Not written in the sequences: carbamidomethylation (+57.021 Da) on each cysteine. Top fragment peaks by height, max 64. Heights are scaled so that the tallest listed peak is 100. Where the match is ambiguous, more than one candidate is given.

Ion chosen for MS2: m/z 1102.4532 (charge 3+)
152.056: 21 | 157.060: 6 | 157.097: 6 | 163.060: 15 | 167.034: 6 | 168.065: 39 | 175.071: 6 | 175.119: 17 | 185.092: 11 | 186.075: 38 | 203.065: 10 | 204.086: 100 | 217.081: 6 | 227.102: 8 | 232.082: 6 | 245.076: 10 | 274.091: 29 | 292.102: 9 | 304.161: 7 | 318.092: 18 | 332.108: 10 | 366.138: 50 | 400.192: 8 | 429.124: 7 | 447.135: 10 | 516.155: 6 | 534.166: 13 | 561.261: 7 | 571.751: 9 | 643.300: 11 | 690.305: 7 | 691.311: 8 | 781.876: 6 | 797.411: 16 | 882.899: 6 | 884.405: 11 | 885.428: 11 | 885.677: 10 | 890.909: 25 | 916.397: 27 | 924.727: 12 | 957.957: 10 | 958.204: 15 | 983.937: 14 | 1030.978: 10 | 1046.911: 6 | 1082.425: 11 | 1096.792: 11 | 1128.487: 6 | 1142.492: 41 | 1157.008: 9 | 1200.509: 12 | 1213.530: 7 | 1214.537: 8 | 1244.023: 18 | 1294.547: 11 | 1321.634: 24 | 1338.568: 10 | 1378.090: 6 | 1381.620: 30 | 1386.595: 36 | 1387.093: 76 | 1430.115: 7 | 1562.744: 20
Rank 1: SDDESPSTSSGSSDADQRDPAAPEPEEQEER 0.99
Chemical formula: C128H197N39O64 | Precursor error: +0.5 ppm | Explained intensity: 45% | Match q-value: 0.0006 | Order not shown by the fragments: S1-D2, P6-S7, T8-S9, S10-G11, S12-D14, A15-D16, Q17-D19, P20-A21, P23-E24, P25-E26, Q28-E29
Fragment ions: a2 = 175.071, y1 = 175.119, b2 = 203.065, y2 = 304.161, b3 = 318.092, internal-DES = 332.108, internal-DQR = 400.192, b4-H2O = 429.124, b4 = 447.135, b5-H2O = 516.155, b5 = 534.166, y4 = 561.261, y9²⁺ = 571.751, y5 = 690.305, y12²⁺ = 691.311, y15²⁺ = 890.909, y7 = 916.397, y17²⁺ = 983.937, b21²⁺ = 1046.911, b22²⁺ = 1082.425, y20²⁺ = 1128.487, y9 = 1142.492, y22²⁺ = 1200.509, y10 = 1213.530, y10 13C = 1214.537, y24²⁺ = 1294.547, y26-NH3²⁺ = 1378.090, y12 = 1381.620, y26²⁺ = 1386.595, y26²⁺ 13C = 1387.093, y27²⁺ = 1430.115

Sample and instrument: Proteins digested either in solution (ISD) or by protein aggregation capture (PAC); optional plasma pretreatments coded SMSC and RPR; LC-MS/MS proteomics. The protease used was trypsin. The experiment used HCD for fragmentation.